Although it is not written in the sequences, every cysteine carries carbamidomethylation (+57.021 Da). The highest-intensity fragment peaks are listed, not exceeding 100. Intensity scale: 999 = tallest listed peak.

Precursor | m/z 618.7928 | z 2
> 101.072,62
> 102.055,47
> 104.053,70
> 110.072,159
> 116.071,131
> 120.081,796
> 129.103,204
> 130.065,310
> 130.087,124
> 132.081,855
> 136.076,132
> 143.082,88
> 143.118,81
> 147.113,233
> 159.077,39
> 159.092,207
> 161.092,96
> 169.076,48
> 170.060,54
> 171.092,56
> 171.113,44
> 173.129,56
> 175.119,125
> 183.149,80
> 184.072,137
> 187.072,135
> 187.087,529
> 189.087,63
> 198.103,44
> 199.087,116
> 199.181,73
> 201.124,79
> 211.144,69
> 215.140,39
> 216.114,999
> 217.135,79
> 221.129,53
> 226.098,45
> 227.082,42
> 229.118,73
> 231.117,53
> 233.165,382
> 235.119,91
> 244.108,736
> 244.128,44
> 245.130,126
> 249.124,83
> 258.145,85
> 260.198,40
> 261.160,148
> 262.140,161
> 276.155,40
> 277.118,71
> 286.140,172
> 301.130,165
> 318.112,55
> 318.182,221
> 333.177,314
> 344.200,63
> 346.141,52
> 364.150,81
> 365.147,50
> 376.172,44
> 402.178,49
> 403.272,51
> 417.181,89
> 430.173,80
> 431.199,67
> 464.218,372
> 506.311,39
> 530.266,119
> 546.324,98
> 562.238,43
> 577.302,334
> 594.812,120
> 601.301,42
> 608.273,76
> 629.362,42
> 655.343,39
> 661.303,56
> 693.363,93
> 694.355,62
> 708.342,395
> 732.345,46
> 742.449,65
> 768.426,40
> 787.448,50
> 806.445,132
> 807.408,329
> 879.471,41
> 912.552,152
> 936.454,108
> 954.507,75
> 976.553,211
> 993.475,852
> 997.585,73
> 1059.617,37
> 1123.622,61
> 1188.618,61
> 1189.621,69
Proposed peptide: GWGEVMLMADK
P(correct): 0.99
Lower-ranked matches: -
Elemental formula: C54H85N13O16S2
Backbone bonds with an ion: 9 of 10
Protein's organism: Homo sapiens
Stretches of unproven order: G1-W2
Peak identities: 102.055 E immonium; 104.053 M immonium; 129.103 y1-H2O; 130.087 y1-NH3; 147.113 y1; 159.092 W immonium; 216.114 a2; 226.098 b2-H2O; 244.108 b2; 244.128 y2-H2O; 262.140 y2; 286.140 internal-GEV; 301.130 b3; 318.112 internal-MAD; 333.177 y3; 344.200 internal-VML; 376.172 internal-MLM; 402.178 a4; 417.181 internal-GEVM; 430.173 b4; 431.199 internal-LMAD; 464.218 y4; 577.302 y5; 708.342 y6; 807.408 y7; 936.454 y8; 993.475 y9
Likely interfering peptide: STFESIPHWIHEIEK, 3+, precursor 618.31. Ions: 189.087 b2; 276.155 y2; 655.343 y5; 768.426 y6; 954.507 y7; 1188.618 y9

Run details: Derived from Homo sapiens. Experimental condition: material: kidney tissue; method: LC-MS/MS, Q Exactive HF. Method used for fragmentation: HCD.